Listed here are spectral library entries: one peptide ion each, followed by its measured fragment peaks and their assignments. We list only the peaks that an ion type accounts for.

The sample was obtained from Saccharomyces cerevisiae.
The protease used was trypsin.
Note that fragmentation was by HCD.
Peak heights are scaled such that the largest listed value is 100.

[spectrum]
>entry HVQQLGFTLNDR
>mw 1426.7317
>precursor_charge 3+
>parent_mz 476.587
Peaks
[101.071, 11] "Imm-Q"
[110.072, 49] "Imm-H"
[120.081, 100] "Imm-F"
[175.120, 33] "y1"
[197.130, 10] "TL-H2O internal"
[215.139, 9] "TL internal"
[237.136, 14] "b2"
[247.131, 10] "b4++"
[347.184, 14] "b3-H2O"
[365.195, 9] "b3"
[404.191, 26] "y3"
[493.254, 46] "b4"
[517.278, 27] "y4"
[618.322, 42] "y5"
[663.354, 20] "b6"
[765.395, 13] "y6"
[804.412, 12] "y7-H2O"
[822.421, 30] "y7"
Certainty: almost certain

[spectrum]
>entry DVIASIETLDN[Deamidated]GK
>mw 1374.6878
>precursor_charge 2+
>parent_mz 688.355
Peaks
[129.103, 44] "y1-H2O"
[130.087, 18] "y1-NH3"
[147.113, 31] "y1"
[187.109, 100] "a2"
[204.136, 20] "y2"
[215.101, 76] "b2"
[319.164, 42] "y3"
[328.190, 46] "b3"
[434.187, 19] "y4"
[1048.513, 24] "y10"
Certainty: almost certain

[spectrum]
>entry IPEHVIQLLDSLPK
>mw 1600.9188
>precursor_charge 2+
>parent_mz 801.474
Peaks
[110.072, 16] "Imm-H"
[129.103, 15] "y1-H2O"
[147.114, 14] "y1"
[183.150, 8] "a2"
[211.145, 6] "b2"
[226.156, 16] "y2-H2O"
[237.136, 7] "HV internal"
[244.167, 100] "y2"
[267.110, 6] "EH internal"
[364.163, 12] "PEH internal"
[444.283, 15] "y4"
[449.254, 6] "a4"
[463.231, 16] "PEHV internal"
[477.248, 11] "b4"
[548.323, 11] "a5"
[559.312, 6] "y5"
[576.316, 24] "b5"
[579.832, 5] "b10++"
[631.880, 14] "y11++"
[672.401, 5] "y6"
[689.403, 10] "b6"
[704.370, 6] "PEHVIQ internal"
[744.927, 21] "y13++"
[785.481, 6] "y7"
[817.460, 17] "b7"
[913.535, 11] "y8"
[930.544, 16] "b8"
[1026.622, 30] "y9"
[1125.688, 13] "y10"
[1158.656, 8] "b10"
[1227.682, 12] "b11-H2O"
[1245.693, 11] "b11"
[1340.768, 8] "b12-H2O"
[1391.804, 5] "y12"
Certainty: almost certain

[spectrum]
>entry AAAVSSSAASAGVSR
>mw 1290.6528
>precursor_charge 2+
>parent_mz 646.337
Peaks
[115.088, 14] "a2"
[143.081, 34] "b2"
[175.121, 11] "y1"
[214.119, 61] "b3"
[489.273, 9] "y5"
[576.312, 10] "y6"
[718.385, 17] "y8"
[805.425, 24] "y9"
[892.455, 32] "y10"
[979.479, 100] "y11"
[1078.552, 16] "y12"
Certainty: almost certain